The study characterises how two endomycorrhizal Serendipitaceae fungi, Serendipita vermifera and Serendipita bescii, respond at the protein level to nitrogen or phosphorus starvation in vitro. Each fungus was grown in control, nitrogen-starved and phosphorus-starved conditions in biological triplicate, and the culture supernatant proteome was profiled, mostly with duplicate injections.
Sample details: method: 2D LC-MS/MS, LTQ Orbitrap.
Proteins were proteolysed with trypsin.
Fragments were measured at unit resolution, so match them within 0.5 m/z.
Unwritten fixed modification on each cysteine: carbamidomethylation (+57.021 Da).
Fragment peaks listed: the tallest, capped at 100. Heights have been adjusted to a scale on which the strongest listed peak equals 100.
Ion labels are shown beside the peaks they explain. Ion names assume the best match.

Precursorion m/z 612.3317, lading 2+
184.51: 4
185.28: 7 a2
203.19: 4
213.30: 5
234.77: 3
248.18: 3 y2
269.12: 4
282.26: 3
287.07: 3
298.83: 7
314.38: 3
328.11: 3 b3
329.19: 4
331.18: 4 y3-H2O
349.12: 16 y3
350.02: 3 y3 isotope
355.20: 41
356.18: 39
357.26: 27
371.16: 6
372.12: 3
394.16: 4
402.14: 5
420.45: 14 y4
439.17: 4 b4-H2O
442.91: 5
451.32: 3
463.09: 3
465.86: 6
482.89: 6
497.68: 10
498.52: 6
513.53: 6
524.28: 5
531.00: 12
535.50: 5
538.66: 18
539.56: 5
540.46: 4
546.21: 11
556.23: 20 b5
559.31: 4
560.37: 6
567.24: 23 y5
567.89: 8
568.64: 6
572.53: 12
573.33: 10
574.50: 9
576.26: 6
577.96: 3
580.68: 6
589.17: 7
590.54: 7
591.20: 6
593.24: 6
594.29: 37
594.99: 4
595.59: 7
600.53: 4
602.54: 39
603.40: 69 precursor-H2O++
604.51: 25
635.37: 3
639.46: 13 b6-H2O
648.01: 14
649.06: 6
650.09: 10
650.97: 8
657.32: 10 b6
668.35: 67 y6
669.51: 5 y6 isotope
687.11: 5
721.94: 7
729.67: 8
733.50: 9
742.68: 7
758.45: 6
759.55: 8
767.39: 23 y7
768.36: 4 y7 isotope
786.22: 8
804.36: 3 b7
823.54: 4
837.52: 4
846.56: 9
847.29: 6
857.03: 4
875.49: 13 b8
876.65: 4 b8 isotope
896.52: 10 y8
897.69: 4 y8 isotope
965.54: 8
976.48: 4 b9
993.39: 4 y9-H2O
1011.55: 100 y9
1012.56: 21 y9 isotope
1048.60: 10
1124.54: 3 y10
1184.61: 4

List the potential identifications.
VLDEVTFATTK [confident, 99%]

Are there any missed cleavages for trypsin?
None.

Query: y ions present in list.
y2, y3, y4, y5, y6, y7, y8, y9 and y10.

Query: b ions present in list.
b3, b5, b6, b7, b8 and b9.

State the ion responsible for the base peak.
m/z 1011.55 = y9; the last 9 residues (DEVTFATTK), charge 1+.